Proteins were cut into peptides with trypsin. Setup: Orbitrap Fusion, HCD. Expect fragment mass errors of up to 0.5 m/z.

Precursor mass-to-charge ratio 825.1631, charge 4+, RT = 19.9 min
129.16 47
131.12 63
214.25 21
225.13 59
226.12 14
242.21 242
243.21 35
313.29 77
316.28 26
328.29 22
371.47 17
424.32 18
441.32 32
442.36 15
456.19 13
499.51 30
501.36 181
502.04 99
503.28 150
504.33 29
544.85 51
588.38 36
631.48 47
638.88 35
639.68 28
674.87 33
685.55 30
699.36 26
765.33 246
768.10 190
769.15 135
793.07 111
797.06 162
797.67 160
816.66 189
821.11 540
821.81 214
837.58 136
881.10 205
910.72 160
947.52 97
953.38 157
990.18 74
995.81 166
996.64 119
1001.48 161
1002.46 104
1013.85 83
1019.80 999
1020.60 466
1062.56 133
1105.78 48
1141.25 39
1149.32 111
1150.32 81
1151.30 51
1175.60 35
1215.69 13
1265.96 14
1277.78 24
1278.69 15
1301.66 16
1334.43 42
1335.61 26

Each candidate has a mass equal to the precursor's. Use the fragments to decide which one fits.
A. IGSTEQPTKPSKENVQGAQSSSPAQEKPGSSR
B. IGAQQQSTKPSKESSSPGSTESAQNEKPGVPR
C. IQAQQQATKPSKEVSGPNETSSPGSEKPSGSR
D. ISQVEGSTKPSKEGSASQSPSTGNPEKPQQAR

C (IQAQQQATKPSKEVSGPNETSSPGSEKPSGSR). How many b and y ions match? 9 for A, 6 for B, 30 for C and 8 for D.

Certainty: high
Peak labels: a2 (214.25), b2-NH3 (225.13), b2 (242.21), b3 (313.29), y6++ (316.28), b4 (441.32), b9++ (499.51), y10++ (501.36), y5 (503.28), y5 isotope (504.33), y11++ (544.85), y12++ (588.38), y6 (631.48), y13++ (638.88), b19+++ (674.87), y23+++ or b7 (768.10), prec-H2O++++ (821.11), y17++ (837.58), y18++ or b17-H2O++ (881.10), y27+++ (910.72), y28+++ (953.38), y29+++ (995.81), y10 (1001.48), y10 isotope (1002.46), y30+++ (1019.80), b21++ (1105.78), b22++ (1149.32), y12 (1175.60), b26++ (1334.43)